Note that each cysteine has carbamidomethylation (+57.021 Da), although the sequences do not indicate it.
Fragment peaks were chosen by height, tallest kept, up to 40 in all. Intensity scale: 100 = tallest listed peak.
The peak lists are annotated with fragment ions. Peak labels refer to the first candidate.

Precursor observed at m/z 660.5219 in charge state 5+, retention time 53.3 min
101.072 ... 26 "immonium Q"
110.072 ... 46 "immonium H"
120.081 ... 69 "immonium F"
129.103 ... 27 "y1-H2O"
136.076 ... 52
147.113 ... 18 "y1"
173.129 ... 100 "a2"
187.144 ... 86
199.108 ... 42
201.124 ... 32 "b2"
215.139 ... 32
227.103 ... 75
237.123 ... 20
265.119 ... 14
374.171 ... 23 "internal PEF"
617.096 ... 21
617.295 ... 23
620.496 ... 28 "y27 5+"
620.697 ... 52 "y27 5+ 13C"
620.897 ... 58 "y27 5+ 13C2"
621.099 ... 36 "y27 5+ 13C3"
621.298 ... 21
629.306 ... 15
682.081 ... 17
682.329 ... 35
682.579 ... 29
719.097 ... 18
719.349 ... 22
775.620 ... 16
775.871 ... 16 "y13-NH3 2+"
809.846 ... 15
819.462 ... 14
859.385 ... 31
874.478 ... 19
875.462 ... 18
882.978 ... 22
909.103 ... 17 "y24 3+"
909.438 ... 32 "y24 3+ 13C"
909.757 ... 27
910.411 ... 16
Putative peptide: SLPEFPDSGFHSSLTEQVHSLQHSLDFEK
Est. probability: 60%
Other possibilities: something unlisted (prob. 40%)
Neutral mass: 3297.573 Da

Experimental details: The biological source of the sample is Homo sapiens. The sample: strain: HEK293T; medium: DMEM with 10% fetal calf serum and 2 mM glutamine; method: Q Exactive, HCD, label-free. The peptides come from proteins digested with trypsin. Fragmentation = HCD.